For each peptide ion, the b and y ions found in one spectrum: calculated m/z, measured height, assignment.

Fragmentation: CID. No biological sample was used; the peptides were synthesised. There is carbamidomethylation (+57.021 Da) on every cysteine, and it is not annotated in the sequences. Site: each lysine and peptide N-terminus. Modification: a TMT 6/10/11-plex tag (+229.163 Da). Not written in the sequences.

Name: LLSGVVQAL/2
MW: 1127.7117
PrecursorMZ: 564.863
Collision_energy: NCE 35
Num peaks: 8
203.139 200 y2
331.198 400 y3
430.266 400 y4
456.338 200 b2
543.370 100 b3
699.460 900 b5
798.529 999 b6
926.587 800 b7

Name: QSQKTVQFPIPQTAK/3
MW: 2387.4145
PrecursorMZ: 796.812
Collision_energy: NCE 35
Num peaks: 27
358.229 21 b1
376.276 85 y1
387.240 128 y5 2+
447.313 42 y2
516.316 85 b5 2+
548.361 106 y3
565.850 213 b6 2+
629.871 42 y9 2+
629.880 531 b7 2+
676.419 21 y4
703.414 999 b8 2+
729.930 42 y11 2+
751.940 128 b9 2+
773.472 765 y5
808.482 319 b10 2+
886.556 42 y6
921.038 42 b12 2+
930.577 21 b4
971.562 42 b13 2+
972.588 21 y13 2+
983.609 319 y7
1007.080 42 b14 2+
1016.104 42 y14 2+
1130.677 106 y8
1258.736 64 y9
1405.820 42 b8
1615.957 64 b10

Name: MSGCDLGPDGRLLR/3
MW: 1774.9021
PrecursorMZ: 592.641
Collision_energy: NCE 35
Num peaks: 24
175.119 30 y1
288.203 20 y2
307.708 460 y5 2+
361.211 40 b1
401.287 40 y3
413.748 40 y7 2+
442.259 50 y8 2+
448.243 20 b2
498.801 999 y9 2+
505.264 50 b3
556.315 30 y10 2+
557.388 10 y4
614.410 40 y5
664.841 10 y12 2+
665.295 40 b4
688.318 50 b11 2+
708.357 80 y13 2+
729.437 10 y6
744.860 40 b12 2+
780.322 799 b5
801.402 220 b13 2+
893.406 40 b6
950.427 40 b7
1162.507 110 b9